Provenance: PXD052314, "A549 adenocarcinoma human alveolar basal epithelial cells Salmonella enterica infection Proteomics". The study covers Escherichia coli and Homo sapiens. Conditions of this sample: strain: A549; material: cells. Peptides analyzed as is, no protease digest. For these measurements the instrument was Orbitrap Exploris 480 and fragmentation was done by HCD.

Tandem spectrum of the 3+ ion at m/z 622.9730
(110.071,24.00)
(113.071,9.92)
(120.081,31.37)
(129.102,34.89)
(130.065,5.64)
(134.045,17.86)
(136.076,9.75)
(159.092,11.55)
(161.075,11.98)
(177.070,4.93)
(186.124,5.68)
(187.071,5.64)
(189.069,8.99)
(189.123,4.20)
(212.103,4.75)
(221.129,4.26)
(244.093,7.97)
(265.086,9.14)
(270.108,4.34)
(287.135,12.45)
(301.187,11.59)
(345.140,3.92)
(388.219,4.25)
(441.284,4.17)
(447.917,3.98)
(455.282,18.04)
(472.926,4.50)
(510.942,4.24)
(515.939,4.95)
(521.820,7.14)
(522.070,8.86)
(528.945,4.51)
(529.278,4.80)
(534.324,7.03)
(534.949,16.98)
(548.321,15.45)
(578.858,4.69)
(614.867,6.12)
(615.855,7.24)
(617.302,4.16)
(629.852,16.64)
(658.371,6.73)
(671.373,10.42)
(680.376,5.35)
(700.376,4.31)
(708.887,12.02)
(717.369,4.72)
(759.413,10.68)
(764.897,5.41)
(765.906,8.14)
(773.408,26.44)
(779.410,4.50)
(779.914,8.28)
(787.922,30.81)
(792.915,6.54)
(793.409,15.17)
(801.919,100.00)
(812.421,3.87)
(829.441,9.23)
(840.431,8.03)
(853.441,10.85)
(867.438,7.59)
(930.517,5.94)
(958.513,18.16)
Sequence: RRKAFLHWYTGEGMD
Confidence in the match: firm, 99%
Theoretical neutral mass: 1865.8995 Da
Error: -1.3 ppm
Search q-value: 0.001
Order taken from the database: R1-H7
Peak labels: 801.919 is b13 2+, 120.081 is immonium F, 773.408 is b12 2+, 110.071 is immonium H, 455.282 is b7 2+, 134.045 is y1, 629.852 is b9 2+, 548.321 is b8 2+, 793.409 is b13-NH3 2+, 708.887 is b11 2+, 161.075 is GM-CO internal, 159.092 is immonium W, 671.373 is b10-H2O 2+, 136.076 is immonium Y, 265.086 is y2, 189.069 is GM internal, 244.093 is GEG internal, 867.438 is b14 2+, 792.915 is b13-H2O 2+, 187.071 is GE internal, 764.897 is b12-NH3 2+, 680.376 is b10 2+, 700.376 is b11-NH3 2+, 617.302 is precursor-NH3 3+, 345.140 is TGEG internal